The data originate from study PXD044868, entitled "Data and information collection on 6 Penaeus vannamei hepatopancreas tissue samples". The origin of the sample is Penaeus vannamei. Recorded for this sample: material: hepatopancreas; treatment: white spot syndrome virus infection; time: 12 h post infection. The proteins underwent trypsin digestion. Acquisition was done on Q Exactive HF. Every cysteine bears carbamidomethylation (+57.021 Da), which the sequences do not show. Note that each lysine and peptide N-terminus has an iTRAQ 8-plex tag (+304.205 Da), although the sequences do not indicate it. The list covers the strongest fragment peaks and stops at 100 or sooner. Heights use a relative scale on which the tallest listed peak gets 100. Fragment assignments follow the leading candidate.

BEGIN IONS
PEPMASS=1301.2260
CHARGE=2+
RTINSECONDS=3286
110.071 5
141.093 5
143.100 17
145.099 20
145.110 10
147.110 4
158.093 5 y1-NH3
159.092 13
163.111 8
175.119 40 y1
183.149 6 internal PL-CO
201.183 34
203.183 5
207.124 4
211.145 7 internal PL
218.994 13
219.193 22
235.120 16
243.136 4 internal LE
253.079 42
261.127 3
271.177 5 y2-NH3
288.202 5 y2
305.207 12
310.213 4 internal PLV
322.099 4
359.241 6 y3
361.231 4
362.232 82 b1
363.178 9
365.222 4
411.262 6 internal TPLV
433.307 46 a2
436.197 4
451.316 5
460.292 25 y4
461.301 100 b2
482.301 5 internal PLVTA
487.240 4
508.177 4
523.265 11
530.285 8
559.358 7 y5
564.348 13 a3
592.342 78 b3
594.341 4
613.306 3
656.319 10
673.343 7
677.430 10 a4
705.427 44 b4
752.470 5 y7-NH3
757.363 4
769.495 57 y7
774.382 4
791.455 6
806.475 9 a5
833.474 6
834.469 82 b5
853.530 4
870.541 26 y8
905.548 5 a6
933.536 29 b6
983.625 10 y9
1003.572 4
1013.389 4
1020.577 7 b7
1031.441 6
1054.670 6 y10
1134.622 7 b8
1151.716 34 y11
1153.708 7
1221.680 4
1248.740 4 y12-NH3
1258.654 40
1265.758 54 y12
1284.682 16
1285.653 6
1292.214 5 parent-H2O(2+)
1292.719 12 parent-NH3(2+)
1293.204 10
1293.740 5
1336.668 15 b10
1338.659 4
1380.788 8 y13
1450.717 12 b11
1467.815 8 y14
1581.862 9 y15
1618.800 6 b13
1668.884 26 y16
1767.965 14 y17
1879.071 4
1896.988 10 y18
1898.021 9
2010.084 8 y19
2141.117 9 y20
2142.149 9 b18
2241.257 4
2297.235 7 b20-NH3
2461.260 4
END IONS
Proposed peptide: GVMLEVSNSDNPALTPLVTALR 0.90
Calculated mass: 2600.4150 Da
Share of listed intensity explained: 68%
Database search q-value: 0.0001
Observed mass: 2600.437 Da
Peptide ends: one end was not made by the enzyme
Stretches of unproven order: P16-L17